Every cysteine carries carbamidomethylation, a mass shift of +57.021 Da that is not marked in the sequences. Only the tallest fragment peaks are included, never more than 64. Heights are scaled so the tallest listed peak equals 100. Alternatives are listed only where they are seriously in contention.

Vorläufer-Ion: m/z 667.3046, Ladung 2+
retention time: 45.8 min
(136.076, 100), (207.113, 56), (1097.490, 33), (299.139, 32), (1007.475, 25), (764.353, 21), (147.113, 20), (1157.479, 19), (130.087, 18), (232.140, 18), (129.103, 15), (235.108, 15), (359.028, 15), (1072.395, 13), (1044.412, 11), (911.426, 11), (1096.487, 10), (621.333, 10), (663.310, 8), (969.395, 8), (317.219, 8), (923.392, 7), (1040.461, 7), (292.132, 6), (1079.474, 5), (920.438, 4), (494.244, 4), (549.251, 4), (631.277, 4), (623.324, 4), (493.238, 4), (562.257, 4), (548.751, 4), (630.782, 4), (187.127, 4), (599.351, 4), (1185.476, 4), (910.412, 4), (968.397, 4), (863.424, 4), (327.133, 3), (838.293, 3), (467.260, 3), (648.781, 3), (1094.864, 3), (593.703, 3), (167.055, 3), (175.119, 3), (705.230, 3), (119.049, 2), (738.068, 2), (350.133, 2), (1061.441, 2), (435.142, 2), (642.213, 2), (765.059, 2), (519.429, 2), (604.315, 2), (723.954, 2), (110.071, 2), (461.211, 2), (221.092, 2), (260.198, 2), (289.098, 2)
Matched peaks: 175.119 y1, 232.140 y2, 461.211 y5, 562.257 y6, 663.310 y7, 764.353 y8, 863.424 y9, 920.438 y10, 1007.475 y11, 327.133 b2, 299.139 a2, 136.076 immonium Y
Leading candidate: YYSGVTTTGGDGR (99%)
Calculated mass: 1332.5946 Da | Share of listed intensity explained: 37% | Cleavages seen: 9 of 12 | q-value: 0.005 | Precursor neutral mass: 1332.595 Da | Peptide ends: one end was not made by the enzyme | Order not shown by the fragments: G9-D11

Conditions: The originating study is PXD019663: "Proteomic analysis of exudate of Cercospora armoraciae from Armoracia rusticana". The material is from Cercospora armoraciae. Conditions of this sample: material: hyphal exudate droplets; medium: potato dextrose agar; time: 20 days growth. Peptides were generated by digestion with trypsin. Run on Orbitrap Fusion Lumos.